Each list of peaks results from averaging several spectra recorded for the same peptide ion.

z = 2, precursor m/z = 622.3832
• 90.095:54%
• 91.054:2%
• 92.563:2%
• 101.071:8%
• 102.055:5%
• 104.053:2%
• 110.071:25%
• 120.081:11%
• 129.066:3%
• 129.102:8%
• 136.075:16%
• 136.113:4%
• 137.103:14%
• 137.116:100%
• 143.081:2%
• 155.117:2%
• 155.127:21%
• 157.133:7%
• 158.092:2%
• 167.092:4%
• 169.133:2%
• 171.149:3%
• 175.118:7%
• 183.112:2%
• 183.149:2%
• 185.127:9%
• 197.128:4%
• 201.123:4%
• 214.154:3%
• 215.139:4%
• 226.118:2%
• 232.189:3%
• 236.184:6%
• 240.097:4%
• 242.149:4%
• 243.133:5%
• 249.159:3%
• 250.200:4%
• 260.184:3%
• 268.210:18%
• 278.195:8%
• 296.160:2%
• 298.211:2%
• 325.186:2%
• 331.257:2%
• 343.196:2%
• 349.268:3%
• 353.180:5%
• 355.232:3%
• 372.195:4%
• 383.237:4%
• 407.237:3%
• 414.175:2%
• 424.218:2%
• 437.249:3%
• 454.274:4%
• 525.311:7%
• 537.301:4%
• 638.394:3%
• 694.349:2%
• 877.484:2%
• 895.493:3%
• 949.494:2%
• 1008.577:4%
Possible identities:
1. VK[Label:13C(6)15N(2)]LEQIAADIK[Label:13C(6)15N(2)], 0.99
Modifications: a heavy SILAC label on K2 and a heavy SILAC label on K11
Chemical formula: C43[13C]12H98N10[15N]4O17
Intensity explained: 43%
Bond coverage: 8 of 10
Protein match: Chaperone SurA (surA, P0ABZ6)
Position in protein: 305-315
Taxon: Escherichia coli
Order taken from the database: V1-K2, E4-Q5
What each peak is:
137.12	y(1)-18
155.13	y(1)
268.21	y(2)
101.07	imm. Q
525.31	y(5)
236.18	b(2)
102.06	imm. E
383.24	y(3)
454.27	y(4)
1008.58	y(9)
250.20	y(2)-18
349.27	b(3)
638.39	y(6)
437.25	y(4)-17
895.49	y(8)
877.48	y(8)-18
331.26	b(3)-18

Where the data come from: This sample is of Escherichia coli origin. Peptide fragmentation: HCD.